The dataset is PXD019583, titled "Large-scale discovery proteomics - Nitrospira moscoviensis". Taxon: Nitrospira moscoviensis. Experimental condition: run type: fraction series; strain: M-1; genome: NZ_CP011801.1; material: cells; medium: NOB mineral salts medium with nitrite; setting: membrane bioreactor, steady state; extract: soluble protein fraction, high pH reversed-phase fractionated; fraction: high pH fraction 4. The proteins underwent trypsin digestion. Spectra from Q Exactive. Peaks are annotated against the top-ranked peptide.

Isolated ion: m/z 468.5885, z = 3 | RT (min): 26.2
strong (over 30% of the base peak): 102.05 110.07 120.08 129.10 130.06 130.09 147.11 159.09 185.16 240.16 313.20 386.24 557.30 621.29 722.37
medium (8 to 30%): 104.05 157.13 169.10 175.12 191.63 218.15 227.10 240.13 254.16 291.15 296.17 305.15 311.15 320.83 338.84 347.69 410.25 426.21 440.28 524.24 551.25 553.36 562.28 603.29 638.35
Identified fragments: 175.12 (y1 +R), 524.24 (y4 +TM[+15.9949]T), 621.29 (y5 +P), 311.15 (y5++), 440.28 (b4), 553.36 (b5 +I), 557.30 (y5-CH4SO), 603.29 (y5-H2O), 102.05 (immonium E), 104.05 (immonium M)
Sequence: KPLTITEPTM[+15.9949]TR - 90%
Modified residues: oxidation on M10 | Matched intensity: 23% | Neutral mass: 1402.744 Da